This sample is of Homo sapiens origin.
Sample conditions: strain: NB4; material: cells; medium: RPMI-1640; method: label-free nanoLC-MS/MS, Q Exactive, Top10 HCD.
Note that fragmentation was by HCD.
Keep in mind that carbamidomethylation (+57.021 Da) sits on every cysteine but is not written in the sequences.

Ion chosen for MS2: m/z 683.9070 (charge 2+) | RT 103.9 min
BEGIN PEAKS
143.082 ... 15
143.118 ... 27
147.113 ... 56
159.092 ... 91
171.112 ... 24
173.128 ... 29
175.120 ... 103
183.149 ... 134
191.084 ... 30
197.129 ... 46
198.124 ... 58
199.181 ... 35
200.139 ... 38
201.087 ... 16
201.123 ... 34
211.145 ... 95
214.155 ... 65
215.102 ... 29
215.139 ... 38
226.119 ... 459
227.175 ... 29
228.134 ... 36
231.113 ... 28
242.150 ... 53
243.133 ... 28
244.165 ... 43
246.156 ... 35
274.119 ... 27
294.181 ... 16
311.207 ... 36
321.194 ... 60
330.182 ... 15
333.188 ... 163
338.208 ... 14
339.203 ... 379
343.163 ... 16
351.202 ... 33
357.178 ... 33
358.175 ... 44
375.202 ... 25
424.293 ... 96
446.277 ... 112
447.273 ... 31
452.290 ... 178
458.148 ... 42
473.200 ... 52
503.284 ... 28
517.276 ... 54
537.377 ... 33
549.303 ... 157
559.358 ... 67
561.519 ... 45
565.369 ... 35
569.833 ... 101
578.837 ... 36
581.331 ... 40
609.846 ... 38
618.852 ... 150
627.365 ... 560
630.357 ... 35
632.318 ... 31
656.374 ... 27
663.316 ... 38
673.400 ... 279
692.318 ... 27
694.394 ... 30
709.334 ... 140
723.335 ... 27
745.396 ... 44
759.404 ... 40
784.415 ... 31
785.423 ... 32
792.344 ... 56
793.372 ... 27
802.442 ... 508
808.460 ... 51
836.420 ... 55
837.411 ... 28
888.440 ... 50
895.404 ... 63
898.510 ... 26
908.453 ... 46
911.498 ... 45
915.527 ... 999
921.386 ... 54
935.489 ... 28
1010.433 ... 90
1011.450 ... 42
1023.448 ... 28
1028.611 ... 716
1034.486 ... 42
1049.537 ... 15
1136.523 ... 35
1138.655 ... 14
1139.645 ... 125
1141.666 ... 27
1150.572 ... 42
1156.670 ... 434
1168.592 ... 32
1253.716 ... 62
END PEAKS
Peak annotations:
mz,ion
175.12,y1 +R
246.16,y2 +A
333.19,y3 +S
446.28,y4 +L
559.36,y5 +L
673.40,y6 +N
802.44,y7 +E
915.53,y8 +L
1028.61,y9 +I
1156.67,y10 +Q
578.84,y10++
1253.72,y11 +P
627.37,y11++
211.15,b2 +LP
339.20,b3 +Q
452.29,b4 +I
565.37,b5 +L
808.46,b7 +EN
656.37,y6-NH3
785.42,y7-NH3
898.51,y8-NH3
1138.66,y10-H2O
1139.65,y10-NH3
569.83,y10-H2O++
618.85,y11-NH3++
321.19,b3-H2O
183.15,a2
311.21,a3
424.29,a4
537.38,a5
173.13,int(LS-CO)
198.12,int(PQ-CO)
199.18,int(IL-CO)
200.14,int(NL-CO)
201.12,int(LS)
214.16,int(QI-CO)
215.14,int(LE-CO)
226.12,int(PQ)
227.18,int(IL)
228.13,int(NL)
242.15,int(QI)
243.13,int(LE)
357.18,int(LEN)
581.33,int(PQILE)
Candidate: LPQILENLLSAR (secure)
Precursor error: +1.1 ppm; Intensity explained: 74%; Backbone bonds with an ion: 11 of 11; Order not shown by the fragments: none